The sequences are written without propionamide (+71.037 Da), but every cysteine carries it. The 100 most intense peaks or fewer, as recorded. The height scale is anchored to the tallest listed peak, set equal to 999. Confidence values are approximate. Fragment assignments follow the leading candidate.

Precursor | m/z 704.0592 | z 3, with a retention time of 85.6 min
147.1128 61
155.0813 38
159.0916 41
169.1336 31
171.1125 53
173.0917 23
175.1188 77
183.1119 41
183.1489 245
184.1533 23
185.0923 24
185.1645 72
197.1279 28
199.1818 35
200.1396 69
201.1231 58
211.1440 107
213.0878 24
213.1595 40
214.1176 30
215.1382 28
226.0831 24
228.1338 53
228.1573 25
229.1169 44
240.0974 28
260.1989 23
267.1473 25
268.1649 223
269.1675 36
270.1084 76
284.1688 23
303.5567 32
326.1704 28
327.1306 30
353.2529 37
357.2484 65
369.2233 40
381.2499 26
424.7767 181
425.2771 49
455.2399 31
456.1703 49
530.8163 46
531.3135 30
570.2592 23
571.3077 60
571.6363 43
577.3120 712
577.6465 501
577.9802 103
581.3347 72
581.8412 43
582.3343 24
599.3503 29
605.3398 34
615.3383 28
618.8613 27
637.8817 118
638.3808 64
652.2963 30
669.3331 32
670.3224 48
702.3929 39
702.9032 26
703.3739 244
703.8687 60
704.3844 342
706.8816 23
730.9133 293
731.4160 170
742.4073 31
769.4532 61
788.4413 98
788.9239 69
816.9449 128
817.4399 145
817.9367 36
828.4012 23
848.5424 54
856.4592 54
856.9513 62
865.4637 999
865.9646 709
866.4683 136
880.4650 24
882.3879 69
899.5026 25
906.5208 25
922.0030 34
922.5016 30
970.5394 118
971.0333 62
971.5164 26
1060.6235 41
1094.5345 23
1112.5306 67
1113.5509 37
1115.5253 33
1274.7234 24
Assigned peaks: 175.1188 -> y1 +R | 369.2233 -> y3 +PP | 848.5424 -> y7 | 424.7767 -> y7(2+) | 1060.6235 -> y9 +PD | 530.8163 -> y9(2+) | 581.3347 -> y10(2+) +T | 637.8817 -> y11(2+) +I | 730.9133 -> y13(2+) +GE | 816.9449 -> y15(2+) +GD | 865.4637 -> y16(2+) +P | 922.0030 -> y17(2+) +L | 970.5394 -> y18(2+) +P | 171.1125 -> b2 +GL | 268.1649 -> b3 +P | 381.2499 -> b4 +L | 856.4592 -> y16-18(2+) | 856.9513 -> y16-17(2+) | 353.2529 -> a4 | 155.0813 -> internal-PG | 183.1489 -> internal-LP-28 | 185.0923 -> internal-PD-28 | 197.1279 -> internal-IT-18 | 201.1231 -> internal-DL-28 | 211.1440 -> internal-LP | 213.0878 -> internal-PD | 215.1382 -> internal-IT | 229.1169 -> internal-DL | 270.1084 -> internal-PGD | 326.1704 -> internal-PDL | 327.1306 -> internal-PGDG | 456.1703 -> internal-PGDGE | 184.1533 -> internal-LP-28 iso1 | 269.1675 -> b3 iso1 | 425.2771 -> y7(2+) iso1 | 531.3135 -> y9(2+) iso1 | 581.8412 -> y10(2+) iso1 | 638.3808 -> y11(2+) iso1 | 731.4160 -> y13(2+) iso1 | 817.4399 -> y15(2+) iso1 | 817.9367 -> y15(2+) iso2 | 865.9646 -> y16(2+) iso1 | 866.4683 -> y16(2+) iso2 | 922.5016 -> y17(2+) iso1 | 971.0333 -> y18(2+) iso1
Best hit: GLPLPGDGEITPDLLPRPPR
Match probability: 0.99
Runners-up: none in contention
Mods: none | Calculated mass: 2109.1582 Da | Error: -1.2 ppm | Matched intensity: 56% | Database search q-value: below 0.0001 | From protein: sphingosine kinase (SPHK2, A0A3Q1MLS8) | Protein positions: 170-189 | Organism: Bos taurus | Residues whose order the peaks leave open: G1-L2, G6-D7, G8-E9, P12-D13, L14-R17

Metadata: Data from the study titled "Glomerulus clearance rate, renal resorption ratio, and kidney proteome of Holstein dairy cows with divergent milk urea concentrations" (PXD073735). Sample source (organism): Bos taurus. Sample conditions: strain: German Holstein; material: kidney cortex and medulla; medium: total mixed ration, 15% crude protein. Protease for the digest: trypsin. MS instrument: Q Exactive HF.